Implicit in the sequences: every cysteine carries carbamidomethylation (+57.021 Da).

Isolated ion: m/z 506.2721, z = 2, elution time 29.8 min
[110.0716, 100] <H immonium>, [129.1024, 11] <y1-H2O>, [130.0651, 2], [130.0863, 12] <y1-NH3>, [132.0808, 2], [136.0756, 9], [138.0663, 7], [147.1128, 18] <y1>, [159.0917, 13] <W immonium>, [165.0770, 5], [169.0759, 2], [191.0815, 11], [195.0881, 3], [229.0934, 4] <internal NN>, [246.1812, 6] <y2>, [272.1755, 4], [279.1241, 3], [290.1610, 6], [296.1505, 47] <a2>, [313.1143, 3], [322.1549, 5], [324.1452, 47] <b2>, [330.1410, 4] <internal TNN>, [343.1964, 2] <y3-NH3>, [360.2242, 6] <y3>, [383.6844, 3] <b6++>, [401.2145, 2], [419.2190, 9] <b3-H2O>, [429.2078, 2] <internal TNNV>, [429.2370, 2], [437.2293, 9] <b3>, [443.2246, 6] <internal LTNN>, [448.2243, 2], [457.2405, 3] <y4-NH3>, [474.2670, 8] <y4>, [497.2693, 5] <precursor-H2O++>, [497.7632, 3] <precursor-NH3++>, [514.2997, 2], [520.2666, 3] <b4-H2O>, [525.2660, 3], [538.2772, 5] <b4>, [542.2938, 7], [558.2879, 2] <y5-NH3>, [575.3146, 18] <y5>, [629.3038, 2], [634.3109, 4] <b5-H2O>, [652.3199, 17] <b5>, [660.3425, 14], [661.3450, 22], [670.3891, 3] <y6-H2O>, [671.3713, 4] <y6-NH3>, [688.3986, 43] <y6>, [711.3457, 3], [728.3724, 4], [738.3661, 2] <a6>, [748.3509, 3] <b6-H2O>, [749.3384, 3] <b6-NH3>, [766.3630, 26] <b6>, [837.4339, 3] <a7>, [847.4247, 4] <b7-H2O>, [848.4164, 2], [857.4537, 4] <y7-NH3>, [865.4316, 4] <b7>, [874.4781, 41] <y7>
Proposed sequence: HWLTNNVK
Confidence in the match: 0.99
Modified residues: none; Molecular formula: C46H70N14O12; Explained intensity: 80%; Bonds covered: 7 of 7; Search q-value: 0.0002; Protein match: Phosphatidylethanolamine binding protein (A0A0F7SW41); Protein positions: 116-123; Residues the ladder does not order: none

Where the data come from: The sample is from Phaffia rhodozyma. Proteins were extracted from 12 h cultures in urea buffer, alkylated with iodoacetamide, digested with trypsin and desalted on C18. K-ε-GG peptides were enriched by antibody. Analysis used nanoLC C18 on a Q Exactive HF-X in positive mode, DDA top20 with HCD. Sample details: strain: CBS 6938; genotype: wild type; material: cells; time: 12 h culture; extract: K-ε-GG ubiquitin remnant peptide enrichment. Enzymatic digestion was performed using trypsin. Mass spectrometer: Q Exactive HF-X. Fragmentation method: HCD.